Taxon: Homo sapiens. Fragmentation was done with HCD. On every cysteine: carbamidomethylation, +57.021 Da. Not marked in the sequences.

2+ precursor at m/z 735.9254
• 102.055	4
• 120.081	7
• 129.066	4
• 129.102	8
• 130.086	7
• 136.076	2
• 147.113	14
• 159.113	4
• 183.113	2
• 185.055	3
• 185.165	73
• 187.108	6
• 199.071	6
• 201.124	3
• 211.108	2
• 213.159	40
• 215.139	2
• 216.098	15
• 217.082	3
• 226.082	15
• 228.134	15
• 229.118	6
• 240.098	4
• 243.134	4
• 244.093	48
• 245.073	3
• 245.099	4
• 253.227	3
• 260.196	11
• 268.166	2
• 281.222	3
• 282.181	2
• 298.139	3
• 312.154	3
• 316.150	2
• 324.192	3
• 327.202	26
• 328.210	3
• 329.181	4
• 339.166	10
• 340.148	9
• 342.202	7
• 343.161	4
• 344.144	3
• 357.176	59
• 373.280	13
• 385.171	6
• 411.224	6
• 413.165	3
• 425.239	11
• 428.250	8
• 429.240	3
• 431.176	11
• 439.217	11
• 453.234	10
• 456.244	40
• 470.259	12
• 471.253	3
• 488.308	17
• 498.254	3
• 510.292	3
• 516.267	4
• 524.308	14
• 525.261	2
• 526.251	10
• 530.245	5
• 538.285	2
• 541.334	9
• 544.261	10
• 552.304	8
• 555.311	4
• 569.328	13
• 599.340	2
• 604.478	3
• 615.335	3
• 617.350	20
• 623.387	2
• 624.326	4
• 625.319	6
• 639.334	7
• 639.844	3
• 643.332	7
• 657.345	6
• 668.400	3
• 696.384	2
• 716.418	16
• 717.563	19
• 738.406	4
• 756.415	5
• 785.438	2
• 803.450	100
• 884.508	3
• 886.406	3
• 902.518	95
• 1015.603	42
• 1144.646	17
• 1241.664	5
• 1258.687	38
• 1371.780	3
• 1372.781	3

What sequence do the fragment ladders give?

At charge 2+, a precursor m/z of 735.9254 gives a neutral mass of 1469.836 Da.

The y series is read from the C-terminus and starts from water plus a proton (19.018):
y1 147.113: +128.095 = K
y2 260.196: +113.083 = L/I
y3 373.280: +113.084 = L/I
y4 488.308: +115.028 = D
y5 617.350: +129.042 = E
y6 716.418: +99.068 = V
y7 803.450: +87.032 = S
y8 902.518: +99.068 = V
y9 1015.603: +113.085 = L/I
y10 1144.646: +129.043 = E
y11 1258.687: +114.041 = N
y12 1371.780: +113.093 = L/I
From the last y ion up to MH+: 99.06 = V

b series, N-terminal residue first, counted from a proton (1.007):
b2 213.159: +212.152 = a gap that may be L/I + V (this step gives no order)
b3 327.202: +114.043 = N
b4 456.244: +129.042 = E
b5 569.328: +113.084 = L/I
b6 668.400: +99.072 = V

The spectrum matches VLNELVSVEDLLK, whose calculated mass is 1469.834 Da. The masses do not tell L from I, so that choice is not read from the ladders.

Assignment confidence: 99%
Explained peaks: 147.113 (y1), 260.196 (y2), 373.280 (y3), 488.308 (y4), 617.350 (y5), 716.418 (y6), 803.450 (y7), 902.518 (y8), 1015.603 (y9), 1144.646 (y10), 1258.687 (y11), 1371.780 (y12), 213.159 (b2), 327.202 (b3), 456.244 (b4), 569.328 (b5), 668.400 (b6), 129.102 (y1-18), 130.086 (y1-17), 599.340 (y5-18), 785.438 (y7-18), 884.508 (y8-18), 1241.664 (y11-17), 439.217 (b4-17), 552.304 (b5-17), 738.406 (b7-17), 185.165 (a2), 428.250 (a4), 541.334 (a5), 159.113 (int. VS-28), 187.108 (int. VS), 201.124 (int. VE-28), 211.108 (int. VE-18), 215.139 (int. EL-28), 216.098 (int. NE-28), 226.082 (int. NE-18), 228.134 (int. LN), 229.118 (int. VE), 243.134 (int. EL), 244.093 (int. NE), 298.139 (int. SVE-18), 316.150 (int. SVE), 324.192 (int. ELV-18), 339.166 (int. LNE-18), 342.202 (int. ELV), 344.144 (int. VED), 357.176 (int. LNE), 431.176 (int. SVED), 470.259 (int. LNEL), 102.055 (imm(E)), 1372.781 (y12+i)